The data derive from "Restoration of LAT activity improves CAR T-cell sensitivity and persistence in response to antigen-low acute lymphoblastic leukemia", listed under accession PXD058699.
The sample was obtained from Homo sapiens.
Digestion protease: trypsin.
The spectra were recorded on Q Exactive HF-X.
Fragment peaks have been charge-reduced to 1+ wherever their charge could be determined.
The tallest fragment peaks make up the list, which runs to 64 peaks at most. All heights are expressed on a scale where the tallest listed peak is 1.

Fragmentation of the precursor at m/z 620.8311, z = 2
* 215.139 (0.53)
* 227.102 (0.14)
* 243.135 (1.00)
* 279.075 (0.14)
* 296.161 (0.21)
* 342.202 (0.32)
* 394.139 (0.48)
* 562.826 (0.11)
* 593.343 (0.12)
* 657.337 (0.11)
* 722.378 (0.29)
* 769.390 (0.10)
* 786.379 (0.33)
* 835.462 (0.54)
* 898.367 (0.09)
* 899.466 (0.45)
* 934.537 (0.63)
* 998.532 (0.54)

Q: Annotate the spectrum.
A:
215.139 → a2
243.135 → b2
342.202 → b3
657.337 → y5
722.378 → y6-CH4SO
786.379 → y6
835.462 → y7-CH4SO
899.466 → y7
934.537 → y8-CH4SO
998.532 → y8

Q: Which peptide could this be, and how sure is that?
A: IEVIEIM[Oxidation]TDR[Label:13C(6)] - high, 99%

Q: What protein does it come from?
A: Heterogeneous nuclear ribonucleoprotein A1 (HNRNPA1, P09651), residues 131 to 140; number of other genes with the same peptide: 2.